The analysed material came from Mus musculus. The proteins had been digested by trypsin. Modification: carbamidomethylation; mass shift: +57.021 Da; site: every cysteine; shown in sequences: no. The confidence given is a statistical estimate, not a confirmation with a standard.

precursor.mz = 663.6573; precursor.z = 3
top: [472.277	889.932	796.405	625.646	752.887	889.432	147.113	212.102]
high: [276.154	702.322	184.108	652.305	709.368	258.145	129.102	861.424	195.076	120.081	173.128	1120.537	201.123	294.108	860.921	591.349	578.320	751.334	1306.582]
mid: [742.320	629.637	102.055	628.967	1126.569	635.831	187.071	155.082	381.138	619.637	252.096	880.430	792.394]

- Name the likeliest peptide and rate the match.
  NPGESSFDLADRLDPVEK 99%

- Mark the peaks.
    102.055 immonium E
  120.081 immonium F
  129.102 y1-H2O
  147.113 y1
  155.082 int PG
  184.108 a2
  187.071 int GE
  195.076 b2-NH3
  212.102 b2
  252.096 b3-NH3
  258.145 y2-H2O
  276.154 y2
  381.138 b4-NH3
  472.277 y4
  578.320 y10^2
  625.646 y17^3
  635.831 y11^2
  709.368 y12^2
  752.887 y13^2
  796.405 y14^2
  860.921 y15^2
  861.424 y15^2 isotope
  880.430 y16-H2O^2
  889.432 y16^2
  889.932 y16^2 isotope